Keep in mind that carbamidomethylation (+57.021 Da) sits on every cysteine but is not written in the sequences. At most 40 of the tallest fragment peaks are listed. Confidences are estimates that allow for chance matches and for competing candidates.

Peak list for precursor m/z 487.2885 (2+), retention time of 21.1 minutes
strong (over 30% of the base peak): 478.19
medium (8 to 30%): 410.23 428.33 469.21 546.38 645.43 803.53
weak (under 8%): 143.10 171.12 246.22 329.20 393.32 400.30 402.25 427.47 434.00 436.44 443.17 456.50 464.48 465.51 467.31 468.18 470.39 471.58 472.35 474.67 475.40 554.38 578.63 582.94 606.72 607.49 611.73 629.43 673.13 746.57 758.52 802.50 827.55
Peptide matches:
1) GLGTVGSGVVK [near certain, 99%]
Mods: none | Molecular formula: C42H76N12O14 | Monoisotopic mass: 972.5604 Da | Bond coverage: 6 of 10 | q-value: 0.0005 | Source protein: Homoserine dehydrogenase (hom, P19582) | Residues: 10-20 | Order taken from the database: G1-L2, G6-V9
Peak identities: b2 = 171.12 | y2 = 246.22 | b4 = 329.20 | y9-H2O²⁺ = 393.32 | a5 = 400.30 | b5-H2O = 410.23 | b5 = 428.33 | b6-H2O = 467.31 | precursor-H2O²⁺ = 478.19 | y6 = 546.38 | b7-H2O = 554.38 | y7 = 645.43 | y8 = 746.57 | y9 = 803.53 | b10 = 827.55

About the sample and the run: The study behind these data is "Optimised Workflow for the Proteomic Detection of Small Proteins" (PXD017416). The sample was taken from Bacillus subtilis subsp. subtilis str. 168. The sample: strain: 168 trp+; material: cells (intracellular proteins); extract: Lys-C digest; method: LTQ Orbitrap Elite, CID. The peptide ions were fragmented by CID. MS2 resolution: low (0.5 m/z tolerance).